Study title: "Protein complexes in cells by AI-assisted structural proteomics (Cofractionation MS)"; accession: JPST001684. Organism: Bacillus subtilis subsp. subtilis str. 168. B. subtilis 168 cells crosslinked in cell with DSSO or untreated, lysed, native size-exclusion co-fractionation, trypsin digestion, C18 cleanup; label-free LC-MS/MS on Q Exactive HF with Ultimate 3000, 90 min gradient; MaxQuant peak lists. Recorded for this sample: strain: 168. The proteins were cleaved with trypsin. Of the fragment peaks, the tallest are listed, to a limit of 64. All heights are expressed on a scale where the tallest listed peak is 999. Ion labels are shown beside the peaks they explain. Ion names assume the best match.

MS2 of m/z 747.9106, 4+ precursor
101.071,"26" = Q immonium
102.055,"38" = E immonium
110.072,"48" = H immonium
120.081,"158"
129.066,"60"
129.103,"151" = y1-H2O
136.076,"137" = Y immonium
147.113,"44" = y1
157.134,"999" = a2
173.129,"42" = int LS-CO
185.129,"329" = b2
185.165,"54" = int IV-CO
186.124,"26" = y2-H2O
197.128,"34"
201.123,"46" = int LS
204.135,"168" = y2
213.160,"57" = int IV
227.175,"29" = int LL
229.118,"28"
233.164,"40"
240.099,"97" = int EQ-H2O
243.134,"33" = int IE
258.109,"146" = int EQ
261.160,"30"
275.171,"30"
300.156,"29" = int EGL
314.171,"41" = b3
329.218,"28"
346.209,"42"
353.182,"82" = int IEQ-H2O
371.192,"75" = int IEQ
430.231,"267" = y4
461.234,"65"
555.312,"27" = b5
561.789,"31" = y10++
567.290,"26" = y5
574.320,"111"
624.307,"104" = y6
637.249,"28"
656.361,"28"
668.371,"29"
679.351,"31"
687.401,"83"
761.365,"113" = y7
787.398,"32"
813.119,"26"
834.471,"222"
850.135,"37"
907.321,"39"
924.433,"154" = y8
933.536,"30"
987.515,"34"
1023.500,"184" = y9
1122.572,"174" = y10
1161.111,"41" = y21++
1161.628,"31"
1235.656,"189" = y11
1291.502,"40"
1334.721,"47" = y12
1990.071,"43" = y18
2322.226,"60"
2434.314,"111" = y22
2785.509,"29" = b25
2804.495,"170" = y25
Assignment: AIEQLLSIMKDEGLIVLVVYHGHPEGK
Chance of being right: 99%
Chemical formula: C136H222N34O39S | Mass error: -0.7 ppm | Explained intensity: 76% | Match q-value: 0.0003 | Residues the ladder does not order: A1-I2, Q4-L5, S7-M9, K10-I15, P24-E25